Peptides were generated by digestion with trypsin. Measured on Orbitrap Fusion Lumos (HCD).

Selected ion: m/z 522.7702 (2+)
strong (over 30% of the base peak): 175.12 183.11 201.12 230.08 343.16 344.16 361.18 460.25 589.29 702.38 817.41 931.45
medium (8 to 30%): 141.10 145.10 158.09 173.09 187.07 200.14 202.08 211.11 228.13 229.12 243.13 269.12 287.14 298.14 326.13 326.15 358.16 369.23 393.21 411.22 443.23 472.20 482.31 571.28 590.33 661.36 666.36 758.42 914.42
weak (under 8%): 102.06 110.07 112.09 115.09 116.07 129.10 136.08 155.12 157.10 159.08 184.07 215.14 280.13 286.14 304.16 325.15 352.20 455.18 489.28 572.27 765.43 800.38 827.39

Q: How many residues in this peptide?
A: Length: 9 residues.

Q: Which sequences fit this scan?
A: {"INDIEVGER": "99%"}

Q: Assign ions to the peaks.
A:
mz,ion
102.06,immonium E
112.09,immonium R-NH3
129.10,int VG-CO
157.10,int VG
158.09,y1-NH3
159.08,int GE-CO
175.12,y1
187.07,int GE
200.14,a2
201.12,int DI-CO
202.08,int ND-CO
211.11,b2-NH3
215.14,int IE-CO
228.13,b2
229.12,int DI
230.08,int ND
243.13,int IE
286.14,int EVG
287.14,y2-NH3
304.16,y2
325.15,b3-H2O
326.13,b3-NH3
343.16,b3
344.16,y3-NH3
358.16,int DIE
361.18,y3
443.23,y4-NH3
460.25,y4
472.20,int NDIE
571.28,y5-H2O
572.27,y5-NH3
589.29,y5
702.38,y6
800.38,y7-NH3
817.41,y7
914.42,y8-NH3
931.45,y8

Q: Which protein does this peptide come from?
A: Clotting protein (A0A3G1VUM8), residues 67 to 75 (not unique: other genes encoding it, 1).

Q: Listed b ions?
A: b2 and b3.

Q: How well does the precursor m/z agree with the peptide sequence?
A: Calc. m/z 522.7696, error +1.1 ppm.